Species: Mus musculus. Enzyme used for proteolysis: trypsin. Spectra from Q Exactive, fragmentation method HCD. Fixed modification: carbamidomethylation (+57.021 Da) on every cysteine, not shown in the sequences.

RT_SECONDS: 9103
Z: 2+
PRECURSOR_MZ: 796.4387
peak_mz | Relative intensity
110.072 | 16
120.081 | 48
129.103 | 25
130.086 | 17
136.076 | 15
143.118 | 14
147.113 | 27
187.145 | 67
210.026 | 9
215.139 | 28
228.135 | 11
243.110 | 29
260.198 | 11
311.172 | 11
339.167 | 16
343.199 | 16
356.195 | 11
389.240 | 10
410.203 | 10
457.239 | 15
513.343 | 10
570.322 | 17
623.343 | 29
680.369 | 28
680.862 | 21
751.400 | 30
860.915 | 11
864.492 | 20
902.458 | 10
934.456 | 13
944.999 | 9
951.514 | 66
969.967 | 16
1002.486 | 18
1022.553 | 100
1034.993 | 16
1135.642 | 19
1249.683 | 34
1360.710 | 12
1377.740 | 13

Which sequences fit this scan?
TIQNLASIQSFQ[Deamidated]IK 99%

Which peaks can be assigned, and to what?
imm(F) 120.081, y1-H2O 129.103, y1-NH3 130.086, y1 147.113, a2 187.145, b2 215.139, int. NL 228.135, int. QN 243.110, y2 260.198, b3 343.199, int. IQN 356.195, y3 389.240, b4 457.239, b5 570.322, y5 623.343, y12-H2O++ 680.369, y12-NH3++ 680.862, y6 751.400, y7 864.492, y8 951.514, y9 1022.553, y10 1135.642, y11 1249.683, y12-NH3 1360.710, y12 1377.740